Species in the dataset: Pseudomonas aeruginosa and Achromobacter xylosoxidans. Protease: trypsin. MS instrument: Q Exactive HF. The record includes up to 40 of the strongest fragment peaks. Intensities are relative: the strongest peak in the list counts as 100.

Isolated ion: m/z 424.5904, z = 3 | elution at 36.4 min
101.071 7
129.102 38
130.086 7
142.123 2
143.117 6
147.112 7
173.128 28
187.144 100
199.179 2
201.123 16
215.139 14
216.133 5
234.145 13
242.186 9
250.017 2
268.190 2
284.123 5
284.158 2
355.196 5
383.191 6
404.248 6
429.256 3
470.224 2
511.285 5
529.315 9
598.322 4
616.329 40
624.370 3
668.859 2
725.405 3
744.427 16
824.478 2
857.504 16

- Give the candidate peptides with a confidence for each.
  1) TLSIIKPDAVSK [firm]

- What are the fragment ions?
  {"129.10": "y_1-H2O+", "130.09": "y_1-NH3+", "147.11": "y_1+", "173.13": "LS-CO internal", "187.14": "a_2+", "201.12": "LS internal", "215.14": "b_2+", "216.13": "y_2-H2O+", "234.15": "y_2+", "242.19": "IK internal", "284.12": "PDA internal", "284.16": "b_3-H2O+", "383.19": "PDAV internal", "404.25": "y_4+", "429.26": "y_8++", "470.22": "PDAVS internal", "529.32": "y_10++", "598.32": "y_6-H2O+", "616.33": "y_6+", "744.43": "y_7+", "857.50": "y_8+"}